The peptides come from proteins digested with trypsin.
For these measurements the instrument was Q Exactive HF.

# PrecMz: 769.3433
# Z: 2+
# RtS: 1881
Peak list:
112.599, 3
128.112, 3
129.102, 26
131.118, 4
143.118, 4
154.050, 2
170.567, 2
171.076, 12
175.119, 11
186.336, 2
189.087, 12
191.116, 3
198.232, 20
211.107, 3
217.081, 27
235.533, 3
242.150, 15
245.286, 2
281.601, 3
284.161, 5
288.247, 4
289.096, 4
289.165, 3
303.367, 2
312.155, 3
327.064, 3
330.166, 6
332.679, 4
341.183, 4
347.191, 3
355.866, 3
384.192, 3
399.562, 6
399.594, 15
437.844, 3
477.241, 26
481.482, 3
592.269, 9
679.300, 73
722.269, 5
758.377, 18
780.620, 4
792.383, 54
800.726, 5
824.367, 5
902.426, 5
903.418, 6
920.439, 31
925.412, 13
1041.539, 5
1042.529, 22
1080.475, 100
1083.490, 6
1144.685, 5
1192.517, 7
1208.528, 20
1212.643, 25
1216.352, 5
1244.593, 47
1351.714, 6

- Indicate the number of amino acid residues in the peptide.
  Its length is 13 residues.

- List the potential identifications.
  SELQC[Carbamidomethyl]QISDSQSR
P(correct): 0.90

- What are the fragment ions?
  175.119 is y1 | 477.241 is y4 | 592.269 is y5 | 679.300 is y6 | 792.383 is y7 | 920.439 is y8 | 1080.475 is y9 | 1208.528 is y10 | 217.081 is b2 | 330.166 is b3 | 902.426 is y8-18 | 903.418 is y8-17 | 312.155 is b3-18 | 189.087 is a2 | 242.150 is int(LQ) | 289.096 is int(QC[Carbamidomethyl])

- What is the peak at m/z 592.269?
  m/z 592.269 is assigned as y5, that is, the last 5 residues (DSQSR), charge 1+.

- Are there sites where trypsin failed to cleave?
  It has none.

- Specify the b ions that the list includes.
  b2 and b3.

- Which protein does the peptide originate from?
  Synaptosomal associated protein, putative (A0A3Q0KF46), residues 36 to 48; it is shared, with other genes numbering 1.